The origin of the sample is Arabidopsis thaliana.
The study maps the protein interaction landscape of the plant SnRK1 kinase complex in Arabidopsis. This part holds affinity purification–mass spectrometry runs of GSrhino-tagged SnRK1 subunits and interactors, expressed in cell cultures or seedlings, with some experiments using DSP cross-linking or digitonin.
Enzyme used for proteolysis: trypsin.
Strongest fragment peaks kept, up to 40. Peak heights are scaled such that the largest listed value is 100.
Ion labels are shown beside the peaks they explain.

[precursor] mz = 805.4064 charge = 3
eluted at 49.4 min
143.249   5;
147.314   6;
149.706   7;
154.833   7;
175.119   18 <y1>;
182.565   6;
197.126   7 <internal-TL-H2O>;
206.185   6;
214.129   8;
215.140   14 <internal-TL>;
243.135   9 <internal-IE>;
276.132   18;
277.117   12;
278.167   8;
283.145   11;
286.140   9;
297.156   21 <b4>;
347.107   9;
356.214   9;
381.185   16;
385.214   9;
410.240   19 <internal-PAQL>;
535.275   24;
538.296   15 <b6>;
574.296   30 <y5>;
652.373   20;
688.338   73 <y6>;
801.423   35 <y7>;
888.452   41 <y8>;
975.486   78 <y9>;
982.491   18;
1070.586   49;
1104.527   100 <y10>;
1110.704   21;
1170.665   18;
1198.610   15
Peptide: GAPAQLIEAMNTLESSINGNLDR
ID confidence: very likely, 90%
PTMs: none
Elemental formula: C100H168N30O37S
Theoretical neutral mass: 2413.1907 Da
Protein: Vacuolar-sorting protein BRO1 (BRO1, F4HXZ1)
Measured neutral mass: 2413.197 Da
Stretches of unproven order: G1-A4, Q5-L6, I7-L13, G19-D22